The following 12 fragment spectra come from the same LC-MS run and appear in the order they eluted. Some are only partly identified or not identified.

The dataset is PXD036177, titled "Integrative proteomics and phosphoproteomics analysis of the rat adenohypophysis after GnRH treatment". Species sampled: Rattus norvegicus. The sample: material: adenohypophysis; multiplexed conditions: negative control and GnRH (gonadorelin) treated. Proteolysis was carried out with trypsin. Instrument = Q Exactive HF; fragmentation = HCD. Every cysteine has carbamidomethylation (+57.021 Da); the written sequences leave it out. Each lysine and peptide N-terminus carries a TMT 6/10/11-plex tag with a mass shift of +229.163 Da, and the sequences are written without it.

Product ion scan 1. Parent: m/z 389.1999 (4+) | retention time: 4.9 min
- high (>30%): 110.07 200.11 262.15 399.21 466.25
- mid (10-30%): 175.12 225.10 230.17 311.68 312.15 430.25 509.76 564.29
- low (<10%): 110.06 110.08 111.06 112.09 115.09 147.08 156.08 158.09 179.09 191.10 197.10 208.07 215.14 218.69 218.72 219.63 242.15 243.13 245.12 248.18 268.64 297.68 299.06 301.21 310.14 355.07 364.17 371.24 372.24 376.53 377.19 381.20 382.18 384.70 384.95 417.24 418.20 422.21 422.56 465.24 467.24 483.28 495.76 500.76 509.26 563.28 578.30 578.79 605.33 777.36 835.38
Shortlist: no confident match
Observed mass: 1552.770 Da

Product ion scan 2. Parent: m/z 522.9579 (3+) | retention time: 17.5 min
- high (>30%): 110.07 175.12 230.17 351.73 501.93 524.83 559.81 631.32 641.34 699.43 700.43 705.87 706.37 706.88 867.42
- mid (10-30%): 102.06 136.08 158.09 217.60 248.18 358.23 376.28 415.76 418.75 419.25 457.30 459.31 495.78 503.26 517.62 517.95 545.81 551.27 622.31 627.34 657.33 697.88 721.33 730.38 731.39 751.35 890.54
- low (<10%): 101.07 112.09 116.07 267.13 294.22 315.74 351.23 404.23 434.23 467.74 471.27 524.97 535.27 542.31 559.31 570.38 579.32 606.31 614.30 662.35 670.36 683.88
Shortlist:
  QVIEHVQAQER as its M+1 isotope (99%)
Modifications: only the fixed ones
Cleavages seen: 8 of 10
Protein match: PML nuclear body scaffold (Pml, F1M589)
Species: Rattus norvegicus
Observed mass: 1565.852 Da (M+1 peak)
Peaks accounted for: y1 at 175.12, y4 at 503.26, y5 at 631.32, y6 at 730.38, y7++ at 434.23, b1 at 358.23, b2 at 457.30, b3 at 570.38, b4 at 699.43, b5++ at 418.75, y1-NH3 at 158.09, immonium Q at 101.07, immonium E at 102.06, immonium H at 110.07, immonium R-NH3 at 112.09, whole tag at 230.17, b5++ 13C at 419.25, b4 13C at 700.43, y6 13C at 731.39

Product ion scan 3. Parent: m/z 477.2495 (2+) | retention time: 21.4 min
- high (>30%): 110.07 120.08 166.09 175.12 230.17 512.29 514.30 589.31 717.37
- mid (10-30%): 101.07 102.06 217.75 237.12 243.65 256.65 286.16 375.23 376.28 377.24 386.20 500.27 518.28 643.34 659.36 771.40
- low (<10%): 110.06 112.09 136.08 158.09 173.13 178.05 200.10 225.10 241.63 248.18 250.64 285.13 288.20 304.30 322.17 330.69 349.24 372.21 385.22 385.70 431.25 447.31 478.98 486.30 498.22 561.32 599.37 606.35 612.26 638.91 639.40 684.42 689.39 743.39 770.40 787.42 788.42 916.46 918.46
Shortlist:
  NSSAQAF (95%)
Modifications: only the fixed ones
Cleavages seen: 5 of 6
Protein match: Structural maintenance of chromosomes protein 1A (Smc1a, Q9Z1M9)
Species: Rattus norvegicus
Observed mass: 952.484 Da
Peaks accounted for: y1 at 166.09, y2 at 237.12, b2 at 431.25, b3 at 518.28, b4 at 589.31, b5 at 717.37, b3-H2O at 500.27, b6-H2O at 770.40, a4 at 561.32, immonium Q at 101.07, immonium F at 120.08, whole tag at 230.17

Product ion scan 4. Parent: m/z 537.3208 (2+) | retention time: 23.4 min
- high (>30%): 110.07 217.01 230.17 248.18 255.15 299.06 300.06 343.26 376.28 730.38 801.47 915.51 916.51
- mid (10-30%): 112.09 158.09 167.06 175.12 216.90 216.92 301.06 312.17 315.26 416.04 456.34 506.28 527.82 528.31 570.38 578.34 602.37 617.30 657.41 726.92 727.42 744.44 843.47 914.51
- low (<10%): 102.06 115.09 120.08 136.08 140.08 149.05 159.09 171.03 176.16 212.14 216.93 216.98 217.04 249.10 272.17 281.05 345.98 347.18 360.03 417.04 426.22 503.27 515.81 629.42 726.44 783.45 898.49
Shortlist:
  IINSSGPR as its M+1 isotope (85%)
  LLNSSGPR as its M+1 isotope (10%)
Modifications: only the fixed ones
Cleavages seen: 7 of 7
Observed mass: 1072.627 Da (M+1 peak)
Peaks accounted for for the first candidate: y1 at 175.12, y2 at 272.17, y6 at 617.30, y7 at 730.38, b1 at 343.26, b2 at 456.34, b3 at 570.38, b4 at 657.41, b5 at 744.44, b6 at 801.47, y1-NH3 at 158.09, y2-NH3 at 255.15, y3-NH3 at 312.17, b5-H2O at 726.44, b5-NH3 at 727.42, b6-H2O at 783.45, a1 at 315.26, a4 at 629.42, precursor-H2O++ at 527.82, precursor-NH3++ at 528.31, immonium R-NH3 at 112.09, whole tag at 230.17

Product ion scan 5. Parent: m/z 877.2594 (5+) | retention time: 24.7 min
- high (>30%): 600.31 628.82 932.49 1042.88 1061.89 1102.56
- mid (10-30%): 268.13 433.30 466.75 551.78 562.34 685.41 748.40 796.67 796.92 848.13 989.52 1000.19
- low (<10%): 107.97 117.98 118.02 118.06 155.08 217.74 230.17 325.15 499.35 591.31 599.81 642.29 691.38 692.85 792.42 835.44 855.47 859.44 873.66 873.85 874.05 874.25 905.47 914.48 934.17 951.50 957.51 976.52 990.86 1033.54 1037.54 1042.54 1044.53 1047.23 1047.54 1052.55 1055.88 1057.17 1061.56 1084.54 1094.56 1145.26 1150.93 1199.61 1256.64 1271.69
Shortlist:
  GLVGEP[Oxidation]GP[Oxidation]AGSKGETGNKGEP[Oxidation]GSAGAQGPP[Oxidation]GPSGEEGK (40%)
Observed mass: 4381.261 Da
Peaks accounted for: y2 at 433.30, y3 at 562.34, y4 at 691.38, y5 at 748.40, y6 at 835.44, y7 at 932.49, y7++ at 466.75, y8 at 989.52, y9 at 1102.56, y9++ at 551.78, y10 at 1199.61, y10++ at 600.31, y11 at 1256.64, y11++ at 628.82, y12++ at 692.85, b3 at 499.35, b5 at 685.41, b7 at 855.47, b20++ at 1271.69, b20+++ at 848.13, b24+++ at 957.51, b25+++ at 976.52, b26+++ at 1000.19, b27+++ at 1042.88, b28+++ at 1061.89, b31+++ at 1150.93, y9-H2O at 1084.54, y10-H2O++ at 591.31, precursor-H2O^5 at 873.66, precursor-NH3^5 at 873.85, int GP at 155.08, int GPP[Oxidation] at 268.13, int GPP[Oxidation]G at 325.15, whole tag at 230.17, precursor-NH3^5 13C at 874.05, precursor-NH3^5 13C2 at 874.25

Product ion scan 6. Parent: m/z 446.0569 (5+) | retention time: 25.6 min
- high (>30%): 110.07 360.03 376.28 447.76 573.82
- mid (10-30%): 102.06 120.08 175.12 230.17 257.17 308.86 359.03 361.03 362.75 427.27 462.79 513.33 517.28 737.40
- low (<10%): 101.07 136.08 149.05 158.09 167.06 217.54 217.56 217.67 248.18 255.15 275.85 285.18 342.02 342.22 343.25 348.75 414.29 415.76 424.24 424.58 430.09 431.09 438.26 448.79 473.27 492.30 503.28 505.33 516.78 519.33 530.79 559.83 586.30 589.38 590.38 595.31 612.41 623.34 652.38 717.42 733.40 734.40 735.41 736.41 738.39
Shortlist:
  KHEALEN[Deamidated]DFAVHK (95%)
Modifications: deamidation on N7
Cleavages seen: 11 of 12
Protein match: Spectrin alpha chain, erythrocytic 1 (Spta1, D4A678)
Species: Rattus norvegicus
Observed mass: 2225.248 Da
Peaks accounted for: y1 at 376.28, y2 at 513.33, y2++ at 257.17, y3 at 612.41, y4++ at 342.22, y5++ at 415.76, y6++ at 473.27, y7++ at 530.79, y8++ at 595.31, b2++ at 362.75, b3++ at 427.27, b3+++ at 285.18, b4++ at 462.79, b4+++ at 308.86, b5++ at 519.33, y8-H2O++ at 586.30, immonium E at 102.06, immonium H at 110.07, immonium F at 120.08, whole tag at 230.17

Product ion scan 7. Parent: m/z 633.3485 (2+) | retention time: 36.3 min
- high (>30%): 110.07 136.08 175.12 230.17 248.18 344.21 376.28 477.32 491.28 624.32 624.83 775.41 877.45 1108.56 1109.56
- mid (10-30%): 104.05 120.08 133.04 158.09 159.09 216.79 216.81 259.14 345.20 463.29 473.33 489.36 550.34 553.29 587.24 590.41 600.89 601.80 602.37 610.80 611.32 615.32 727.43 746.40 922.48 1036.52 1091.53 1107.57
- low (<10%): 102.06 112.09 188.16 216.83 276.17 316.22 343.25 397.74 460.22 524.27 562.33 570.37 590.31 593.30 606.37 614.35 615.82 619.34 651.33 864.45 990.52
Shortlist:
  NFPSAMITR (99%)
Modifications: only the fixed ones
Cleavages seen: 6 of 8
Protein match: Succinate-semialdehyde dehydrogenase, mitochondrial (Aldh5a1, P51650)
Species: Rattus norvegicus
Observed mass: 1264.682 Da
Peaks accounted for: y1 at 175.12, y2 at 276.17, y7 at 775.41, y8 at 922.48, b1 at 344.21, b2 at 491.28, b5 at 746.40, b6 at 877.45, b7 at 990.52, y1-NH3 at 158.09, y2-NH3 at 259.14, a1 at 316.22, precursor-NH3++ at 624.83, immonium M at 104.05, immonium R-NH3 at 112.09, immonium F at 120.08, whole tag at 230.17

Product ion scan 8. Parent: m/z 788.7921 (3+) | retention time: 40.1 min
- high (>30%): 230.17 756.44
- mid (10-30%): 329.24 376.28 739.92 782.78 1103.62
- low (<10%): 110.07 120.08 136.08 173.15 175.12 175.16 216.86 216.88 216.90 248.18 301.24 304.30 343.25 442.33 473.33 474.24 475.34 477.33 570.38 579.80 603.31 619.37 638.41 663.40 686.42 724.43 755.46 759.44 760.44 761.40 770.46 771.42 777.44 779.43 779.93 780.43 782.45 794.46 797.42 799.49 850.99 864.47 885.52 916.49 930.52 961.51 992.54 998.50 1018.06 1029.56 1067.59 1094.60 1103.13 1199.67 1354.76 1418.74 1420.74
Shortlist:
  VIQLSDKEQSNWTK as its M+1 isotope (99%)
Modifications: only the fixed ones
Cleavages seen: 10 of 13
Protein match: 5'-3' exoribonuclease 1 (Xrn1, D4ABN8)
Species: Rattus norvegicus
Observed mass: 2363.354 Da (M+1 peak)
Peaks accounted for: y1 at 376.28, y2 at 477.33, y3 at 663.40, y4 at 777.44, y5 at 864.47, y6 at 992.54, y8++ at 739.92, y12++ at 961.51, y13++ at 1018.06, b1 at 329.24, b2 at 442.33, b3 at 570.38, b6 at 885.52, b8++ at 686.42, b11++ at 850.99, y4-H2O at 759.44, a1 at 301.24, precursor-H2O+++ at 782.45, precursor-NH3+++ at 782.78, whole tag at 230.17, y4-H2O 13C at 760.44

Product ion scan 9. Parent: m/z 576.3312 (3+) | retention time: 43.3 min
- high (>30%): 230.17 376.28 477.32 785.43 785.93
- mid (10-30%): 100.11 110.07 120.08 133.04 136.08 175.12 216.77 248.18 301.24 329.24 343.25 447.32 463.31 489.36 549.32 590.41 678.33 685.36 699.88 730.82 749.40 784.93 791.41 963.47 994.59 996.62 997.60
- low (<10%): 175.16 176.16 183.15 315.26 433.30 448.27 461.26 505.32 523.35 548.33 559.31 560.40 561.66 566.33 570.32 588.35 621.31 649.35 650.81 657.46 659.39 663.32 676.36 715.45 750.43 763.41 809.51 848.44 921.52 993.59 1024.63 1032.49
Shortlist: no peptide assigned
Observed mass: 1725.972 Da

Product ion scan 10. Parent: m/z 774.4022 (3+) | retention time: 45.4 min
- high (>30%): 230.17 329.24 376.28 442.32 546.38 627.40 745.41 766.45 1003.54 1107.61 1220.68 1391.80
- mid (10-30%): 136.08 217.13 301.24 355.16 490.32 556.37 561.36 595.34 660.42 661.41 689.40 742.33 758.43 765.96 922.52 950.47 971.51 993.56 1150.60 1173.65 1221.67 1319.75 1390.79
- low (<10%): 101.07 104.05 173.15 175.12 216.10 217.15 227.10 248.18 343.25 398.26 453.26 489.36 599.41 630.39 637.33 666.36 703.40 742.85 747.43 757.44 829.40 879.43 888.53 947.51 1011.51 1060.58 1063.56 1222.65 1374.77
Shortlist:
  LVGMDPEQASIANQGEYIR as its M+1 isotope (99%)
Modifications: only the fixed ones
Cleavages seen: 11 of 18
Observed mass: 2320.185 Da (M+1 peak)
Peaks accounted for: y1 at 175.12, y5 at 637.33, y7 at 879.43, y8 at 950.47, y9 at 1063.56, y10 at 1150.60, b1 at 343.25, b2 at 442.32, b4 at 630.39, b5 at 745.41, b7 at 971.51, immonium Q at 101.07, immonium M at 104.05, immonium Y at 136.08, whole tag at 230.17

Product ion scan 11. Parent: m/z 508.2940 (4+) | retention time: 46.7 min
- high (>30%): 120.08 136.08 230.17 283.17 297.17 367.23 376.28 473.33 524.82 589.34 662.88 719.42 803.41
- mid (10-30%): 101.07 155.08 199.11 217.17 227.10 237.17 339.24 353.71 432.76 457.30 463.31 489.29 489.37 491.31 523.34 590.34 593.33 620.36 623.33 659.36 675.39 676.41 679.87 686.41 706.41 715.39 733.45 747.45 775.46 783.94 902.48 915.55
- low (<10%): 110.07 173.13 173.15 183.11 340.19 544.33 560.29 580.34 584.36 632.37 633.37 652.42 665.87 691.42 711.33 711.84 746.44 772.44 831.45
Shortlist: no confident match
Observed mass: 2029.147 Da

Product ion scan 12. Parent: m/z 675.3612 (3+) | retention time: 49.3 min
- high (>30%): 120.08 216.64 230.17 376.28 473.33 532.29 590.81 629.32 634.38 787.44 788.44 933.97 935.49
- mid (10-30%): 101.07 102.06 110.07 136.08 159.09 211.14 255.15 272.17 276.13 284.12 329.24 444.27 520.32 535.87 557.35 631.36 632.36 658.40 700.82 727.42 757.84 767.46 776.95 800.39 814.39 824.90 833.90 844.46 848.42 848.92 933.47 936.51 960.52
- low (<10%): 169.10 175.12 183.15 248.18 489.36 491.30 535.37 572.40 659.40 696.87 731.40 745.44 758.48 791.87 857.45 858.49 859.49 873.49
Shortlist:
  VLGTEDLYDYIDK, carrying a sodium ion in place of a proton (+21.982 Da) at an undetermined site (35%)
Observed mass: 2023.062 Da
Peaks accounted for: y1 at 376.28, y2 at 491.30, y4 at 767.46, y7++ at 590.81, y11++ at 791.87, y12++ at 848.42, b1 at 329.24, b6 at 844.46, immonium E at 102.06, immonium Y at 136.08, whole tag at 230.17, y12++ 13C at 848.92